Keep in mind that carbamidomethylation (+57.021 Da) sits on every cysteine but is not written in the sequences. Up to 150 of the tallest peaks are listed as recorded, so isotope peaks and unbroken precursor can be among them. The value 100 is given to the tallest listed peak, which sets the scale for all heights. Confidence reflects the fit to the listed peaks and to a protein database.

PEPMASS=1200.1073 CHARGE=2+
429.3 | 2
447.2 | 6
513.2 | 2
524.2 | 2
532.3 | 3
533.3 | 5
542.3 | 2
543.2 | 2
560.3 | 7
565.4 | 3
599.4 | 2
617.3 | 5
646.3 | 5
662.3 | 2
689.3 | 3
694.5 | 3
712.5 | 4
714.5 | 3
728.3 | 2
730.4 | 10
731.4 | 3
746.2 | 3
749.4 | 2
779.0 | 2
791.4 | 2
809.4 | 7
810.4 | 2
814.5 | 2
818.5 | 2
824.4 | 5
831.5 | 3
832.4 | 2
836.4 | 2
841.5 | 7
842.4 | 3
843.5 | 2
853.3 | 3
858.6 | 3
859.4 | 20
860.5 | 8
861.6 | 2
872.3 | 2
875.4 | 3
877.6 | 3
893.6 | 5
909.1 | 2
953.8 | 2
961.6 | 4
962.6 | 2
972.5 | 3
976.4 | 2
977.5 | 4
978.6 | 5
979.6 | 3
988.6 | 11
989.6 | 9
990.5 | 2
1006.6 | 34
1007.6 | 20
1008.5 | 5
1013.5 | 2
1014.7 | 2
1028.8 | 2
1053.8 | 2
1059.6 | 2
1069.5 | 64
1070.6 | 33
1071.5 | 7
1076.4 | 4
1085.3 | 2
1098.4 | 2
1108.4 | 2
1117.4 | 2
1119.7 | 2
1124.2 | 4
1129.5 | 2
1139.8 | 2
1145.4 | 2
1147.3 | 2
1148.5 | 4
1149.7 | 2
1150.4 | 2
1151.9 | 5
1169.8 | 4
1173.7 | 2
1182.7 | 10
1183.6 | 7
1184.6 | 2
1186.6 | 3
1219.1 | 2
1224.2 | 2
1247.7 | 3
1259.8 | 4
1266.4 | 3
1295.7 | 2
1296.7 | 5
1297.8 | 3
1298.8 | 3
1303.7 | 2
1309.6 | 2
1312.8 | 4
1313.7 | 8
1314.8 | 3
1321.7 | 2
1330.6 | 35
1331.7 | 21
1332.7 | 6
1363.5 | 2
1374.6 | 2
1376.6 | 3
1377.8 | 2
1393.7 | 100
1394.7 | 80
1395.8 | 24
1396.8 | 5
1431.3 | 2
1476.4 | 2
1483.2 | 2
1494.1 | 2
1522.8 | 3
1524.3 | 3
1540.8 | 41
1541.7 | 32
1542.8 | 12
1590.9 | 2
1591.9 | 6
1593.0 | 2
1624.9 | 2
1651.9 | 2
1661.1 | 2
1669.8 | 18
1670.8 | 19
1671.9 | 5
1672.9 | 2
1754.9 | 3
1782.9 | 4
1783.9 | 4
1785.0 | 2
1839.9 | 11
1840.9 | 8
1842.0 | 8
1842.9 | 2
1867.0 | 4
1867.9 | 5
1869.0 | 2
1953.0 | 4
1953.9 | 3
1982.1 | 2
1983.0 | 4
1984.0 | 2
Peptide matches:
1) K(+42.01)FELGLEFPNLPYYIDGDVK - highly likely
Matched intensity: 70%
Bond coverage: 14 of 19
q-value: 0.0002
Source protein: Glutathione S-transferase class-mu 26 kDa isozyme (P08515)
Protein positions: 45-64
Protein's organism: Schistosoma japonicum
Residues the ladder does not order: K1-E3, G17-K20
Peak labels:
y5	533.3
y6	646.3
y7	809.4
y8	972.5
y9	1069.5
y10	1182.7
y11	1296.7
y12	1393.7
y13	1540.8
y14	1669.8
y15	1782.9
y16	1839.9
y17	1953.0
b3	447.2
b4	560.3
b5	617.3
b6	730.4
b7	859.4
b8	1006.6
b11	1330.6
b15	1867.0
b16	1982.1
y7-H2O	791.4
y12-NH3	1376.6
y13-H2O	1522.8
b4-H2O	542.3
b5-H2O	599.4
b6-H2O	712.5
b7-H2O	841.5
b8-H2O	988.6
b11-H2O	1312.8
b11-NH3	1313.7
a4	532.3
a7	831.5
a8	978.6
b6 M+1	731.4
y7 M+1	810.4
b7 M+1	860.5
b8 M+1	1007.6
y9 M+1	1070.6
y10 M+1	1183.6
y11 M+1	1297.8
b11-NH3 M+1	1314.8
b11 M+1	1331.7
y12-NH3 M+1	1377.8
y12 M+1	1394.7
y13 M+1	1541.7
y14 M+1	1670.8
y15 M+1	1783.9
y16 M+1	1840.9
y17 M+1	1953.9

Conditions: The protein sample was treated with trypsin for digestion. Acquisition: CID on LTQ Orbitrap Elite. Low-resolution MS/MS; allow 0.5 m/z on fragment masses.